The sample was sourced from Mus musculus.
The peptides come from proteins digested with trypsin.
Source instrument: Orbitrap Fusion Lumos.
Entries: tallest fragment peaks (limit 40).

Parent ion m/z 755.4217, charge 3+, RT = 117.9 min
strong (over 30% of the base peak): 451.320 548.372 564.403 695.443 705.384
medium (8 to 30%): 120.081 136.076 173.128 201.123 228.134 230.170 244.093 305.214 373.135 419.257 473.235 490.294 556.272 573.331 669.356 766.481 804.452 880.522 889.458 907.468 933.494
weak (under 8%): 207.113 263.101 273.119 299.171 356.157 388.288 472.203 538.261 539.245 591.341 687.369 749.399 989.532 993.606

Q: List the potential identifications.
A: {"SLSNATIINEEVLNAMLK(tmtpro)": "99%"}

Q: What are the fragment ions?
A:
- 173.128: a2
- 201.123: b2
- 228.134: internal-IN
- 244.093: internal-NE
- 273.119: internal-SNA
- 299.171: internal-LNA
- 305.214: intact tag
- 373.135: internal-NEE
- 451.320: y1
- 472.203: internal-NEEV
- 473.235: b5
- 556.272: b6-H2O
- 564.403: y2
- 669.356: b7-H2O
- 687.369: b7
- 695.443: y3
- 766.481: y4
- 880.522: y5
- 993.606: y6

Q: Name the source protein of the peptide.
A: Signal recognition particle subunit SRP54 (Srp54, P14576), residues 16 to 33 (shared; other genes: 2).